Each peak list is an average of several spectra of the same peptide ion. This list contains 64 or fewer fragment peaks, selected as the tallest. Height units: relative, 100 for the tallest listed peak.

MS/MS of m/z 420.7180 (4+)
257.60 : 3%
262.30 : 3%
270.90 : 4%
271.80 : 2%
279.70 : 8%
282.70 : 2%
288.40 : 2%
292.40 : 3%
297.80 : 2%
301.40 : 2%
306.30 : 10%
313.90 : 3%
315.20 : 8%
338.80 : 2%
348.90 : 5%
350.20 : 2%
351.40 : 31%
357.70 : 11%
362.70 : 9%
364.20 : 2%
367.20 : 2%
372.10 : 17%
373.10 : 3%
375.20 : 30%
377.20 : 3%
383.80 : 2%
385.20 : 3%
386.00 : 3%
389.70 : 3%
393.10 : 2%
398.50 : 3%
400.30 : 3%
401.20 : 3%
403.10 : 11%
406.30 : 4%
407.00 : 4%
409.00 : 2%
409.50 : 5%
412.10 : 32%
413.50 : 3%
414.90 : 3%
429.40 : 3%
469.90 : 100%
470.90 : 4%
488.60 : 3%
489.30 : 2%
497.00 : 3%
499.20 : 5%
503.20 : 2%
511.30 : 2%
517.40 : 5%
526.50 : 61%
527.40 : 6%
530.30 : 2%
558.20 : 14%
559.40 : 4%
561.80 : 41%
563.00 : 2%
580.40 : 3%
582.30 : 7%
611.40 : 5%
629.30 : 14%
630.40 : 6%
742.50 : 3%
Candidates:
1) KQDGEAIDFTFRPR (99%)
Modifications: none; Elemental formula: C74H114N22O23; Calculated mass: 1678.8427 Da; Matched intensity: 64%; Order taken from the database: K1-D3, G4-E5, D8-R14
Ion assignments: b5(2+) at 279.70, b6-H2O(2+) at 306.30, b6(2+) at 315.20, y8(3+) at 351.40, b7-H2O(2+) at 362.70, b3 at 372.10, b3 13C at 373.10, y9(3+) at 375.20, y7(2+) at 469.90, y8(2+) at 526.50, b5 at 558.20, y9(2+) at 561.80, b6 at 629.30, b6 13C at 630.40

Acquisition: The specimen is from Schizosaccharomyces pombe. MS/MS fragmentation: CID. MS2 resolution: low (0.5 m/z tolerance).